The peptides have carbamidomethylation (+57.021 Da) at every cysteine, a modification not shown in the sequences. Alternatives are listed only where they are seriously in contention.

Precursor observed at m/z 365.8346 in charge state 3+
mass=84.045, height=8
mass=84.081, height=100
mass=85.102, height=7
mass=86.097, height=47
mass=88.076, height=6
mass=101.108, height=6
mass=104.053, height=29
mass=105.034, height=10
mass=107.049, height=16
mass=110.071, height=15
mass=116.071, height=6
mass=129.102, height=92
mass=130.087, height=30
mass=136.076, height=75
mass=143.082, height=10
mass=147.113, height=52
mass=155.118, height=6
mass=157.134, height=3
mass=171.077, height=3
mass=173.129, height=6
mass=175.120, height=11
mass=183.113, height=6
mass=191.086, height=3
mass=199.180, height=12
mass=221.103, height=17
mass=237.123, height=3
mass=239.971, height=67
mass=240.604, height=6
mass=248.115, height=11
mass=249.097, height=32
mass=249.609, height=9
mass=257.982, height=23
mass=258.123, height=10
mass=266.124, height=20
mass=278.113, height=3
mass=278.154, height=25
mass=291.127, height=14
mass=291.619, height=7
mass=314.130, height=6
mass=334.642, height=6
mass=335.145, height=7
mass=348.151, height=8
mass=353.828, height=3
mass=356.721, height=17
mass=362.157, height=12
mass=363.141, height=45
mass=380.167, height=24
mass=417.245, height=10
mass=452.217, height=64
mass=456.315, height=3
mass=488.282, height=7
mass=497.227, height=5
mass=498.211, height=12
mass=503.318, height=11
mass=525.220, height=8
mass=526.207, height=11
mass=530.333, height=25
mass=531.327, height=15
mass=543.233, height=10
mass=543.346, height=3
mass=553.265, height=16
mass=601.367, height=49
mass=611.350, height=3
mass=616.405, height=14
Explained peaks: y1 +K at 147.113; y2 +M at 278.154; y4 +SS at 452.217; y5 +T at 553.265; b2 +QH at 266.124; b3 +N at 380.167; b4 +Y at 543.233; y1-H2O at 129.102; y1-NH3 at 130.087; b2-H2O at 248.115; b2-NH3 at 249.097; b3-H2O at 362.157; b3-NH3 at 363.141; b4-H2O at 525.220; b4-NH3 at 526.207; b5-NH3 2+ at 314.130; internal NY at 278.113; immonium Q-NH3 at 84.045; immonium K-NH3 at 84.081; immonium K at 101.108; immonium M at 104.053; immonium H at 110.071; immonium Y at 136.076
Potential peptides:
1. QHNYTSSMK	confident, 99%
Chemical formula: C45H70N14O16S
Calculated mass: 1094.4815 Da
Share of listed intensity explained: 58%
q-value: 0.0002
From protein: Protein smoothened (smo, P91682)
Position in protein: 774-782

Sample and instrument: Sampled organism(s): Drosophila melanogaster. Experimental condition: material: whole larvae lysate; extract: anti-Myc immunoprecipitation. The protein sample was treated with trypsin for digestion. Recorded on Q Exactive.